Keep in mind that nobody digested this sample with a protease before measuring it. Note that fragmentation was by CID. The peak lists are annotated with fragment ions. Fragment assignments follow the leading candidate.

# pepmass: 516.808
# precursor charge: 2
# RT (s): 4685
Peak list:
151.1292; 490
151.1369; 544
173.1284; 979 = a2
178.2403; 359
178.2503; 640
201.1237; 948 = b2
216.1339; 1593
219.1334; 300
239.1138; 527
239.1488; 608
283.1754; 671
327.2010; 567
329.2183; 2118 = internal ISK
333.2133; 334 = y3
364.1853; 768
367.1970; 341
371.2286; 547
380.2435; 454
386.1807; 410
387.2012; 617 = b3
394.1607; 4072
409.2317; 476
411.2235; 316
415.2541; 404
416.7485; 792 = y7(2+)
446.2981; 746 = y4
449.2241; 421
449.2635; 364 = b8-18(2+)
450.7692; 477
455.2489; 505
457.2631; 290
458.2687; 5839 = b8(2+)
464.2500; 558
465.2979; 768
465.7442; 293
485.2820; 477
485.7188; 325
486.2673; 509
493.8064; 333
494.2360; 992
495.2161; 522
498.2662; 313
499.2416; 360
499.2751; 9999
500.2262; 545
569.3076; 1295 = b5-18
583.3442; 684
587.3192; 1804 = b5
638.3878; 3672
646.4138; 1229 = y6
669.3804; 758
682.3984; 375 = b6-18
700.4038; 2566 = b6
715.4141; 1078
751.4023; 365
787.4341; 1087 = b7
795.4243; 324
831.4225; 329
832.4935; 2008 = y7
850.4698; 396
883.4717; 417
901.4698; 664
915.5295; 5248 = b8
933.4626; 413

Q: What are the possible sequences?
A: SLWSIISKV
Match confidence: very high

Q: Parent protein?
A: Vacuole membrane protein 1 (VMP1, Q96GC9), residues 179 to 187.